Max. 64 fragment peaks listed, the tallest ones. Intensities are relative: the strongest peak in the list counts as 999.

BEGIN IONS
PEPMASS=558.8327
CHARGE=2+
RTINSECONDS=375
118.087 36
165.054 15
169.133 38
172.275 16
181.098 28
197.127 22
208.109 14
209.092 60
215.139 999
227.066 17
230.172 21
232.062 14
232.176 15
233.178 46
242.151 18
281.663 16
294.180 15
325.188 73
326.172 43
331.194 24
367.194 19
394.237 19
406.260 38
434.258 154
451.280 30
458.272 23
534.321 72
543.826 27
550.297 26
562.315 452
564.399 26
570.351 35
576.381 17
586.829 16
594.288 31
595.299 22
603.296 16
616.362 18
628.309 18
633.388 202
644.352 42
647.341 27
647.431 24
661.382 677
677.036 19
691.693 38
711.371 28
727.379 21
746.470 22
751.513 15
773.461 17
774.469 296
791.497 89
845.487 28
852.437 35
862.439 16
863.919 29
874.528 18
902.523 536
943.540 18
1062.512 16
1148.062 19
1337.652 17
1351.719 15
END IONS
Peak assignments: y1+ 118.087, y2+ 215.139, b1+ 434.258, b2+ 562.315, b3+ 661.382, b4+ 774.469, b5+ 902.523, y2-H2O+ 197.127, y3-H2O+ 325.188, y3-NH3+ 326.172, b3-NH3+ 644.352, a1+ 406.260, a2+ 534.321, a3+ 633.388, a4+ 746.470, a5+ 874.528, int(LQ) 242.151
Possible identities:
  (tmtpro)-EQVLQPV (99%)
PTMs: a TMTpro tag on the N-terminus
Precursor error: -0.2 ppm
Matched intensity: 76%
Source protein: Guanine nucleotide-binding protein-like 1 (GNL1, P36915)
Location: 102-108
Observed mass: 1115.651 Da
Termini: one end was not made by the enzyme
Order taken from the database: none

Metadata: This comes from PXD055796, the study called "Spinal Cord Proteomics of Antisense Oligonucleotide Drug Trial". Species: Homo sapiens. Sample details: run type: fraction series; material: spinal cord tissue; extract: high-pH reversed-phase peptide fraction; fraction: 56. Proteins were subjected to digestion with trypsin. Fragmentation by HCD; spectra measured on Orbitrap Astral.